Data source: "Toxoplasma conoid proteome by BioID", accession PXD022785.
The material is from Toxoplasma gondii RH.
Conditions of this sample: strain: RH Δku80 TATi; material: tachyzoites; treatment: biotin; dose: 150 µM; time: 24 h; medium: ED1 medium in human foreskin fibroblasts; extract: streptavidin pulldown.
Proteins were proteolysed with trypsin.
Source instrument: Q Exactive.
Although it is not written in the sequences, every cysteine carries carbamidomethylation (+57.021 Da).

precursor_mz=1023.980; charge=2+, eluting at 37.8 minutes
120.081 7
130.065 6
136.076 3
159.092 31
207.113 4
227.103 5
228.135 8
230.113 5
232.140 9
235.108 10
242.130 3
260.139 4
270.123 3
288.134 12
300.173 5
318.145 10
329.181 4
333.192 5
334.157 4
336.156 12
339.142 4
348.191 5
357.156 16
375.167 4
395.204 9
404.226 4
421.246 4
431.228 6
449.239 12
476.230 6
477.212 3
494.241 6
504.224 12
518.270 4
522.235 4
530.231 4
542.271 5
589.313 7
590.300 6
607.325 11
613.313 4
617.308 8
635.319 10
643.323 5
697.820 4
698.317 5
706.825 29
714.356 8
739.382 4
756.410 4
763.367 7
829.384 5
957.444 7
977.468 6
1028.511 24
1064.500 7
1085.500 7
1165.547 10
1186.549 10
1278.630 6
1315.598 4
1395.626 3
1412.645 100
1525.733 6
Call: WTSFLPETQQDTAFYGR, probability 99%
Chemical formula: C94H131N23O29
Monoisotopic mass: 2045.9483 Da
Cleavages seen: 14 of 16
Source protein: Inner membrane complex protein 20 (BN1205_019390, B9Q6D5)
Measured neutral mass: 2045.945 Da
Ions assigned: 120.081 Imm-F, 136.076 Imm-Y, 159.092 Imm-W, 207.113 int. SF-CO, 227.103 int. PE, 230.113 int. TQ, 232.140 y2+, 235.108 int. SF, 260.139 a2+, 270.123 b2-H2O+, 288.134 b2+, 318.145 int. TSF-H2O, 336.156 int. TSF, 348.191 int. SFL, 357.156 b3-H2O+, 375.167 b3+, 395.204 y3+, 449.239 int. TSFL, 494.241 a4+, 504.224 b4-H2O+, 522.235 b4+, 542.271 y4+, 607.325 a5+, 613.313 y5+, 617.308 b5-H2O+, 635.319 b5+, 697.820 y12-H2O++, 698.317 y12-NH3++, 706.825 y12++, 714.356 y6+, 763.367 y13++, 829.384 y7+, 957.444 y8+, 1085.500 y9+, 1186.549 y10+, 1315.598 y11+, 1395.626 y12-NH3+, 1412.645 y12+, 1525.733 y13+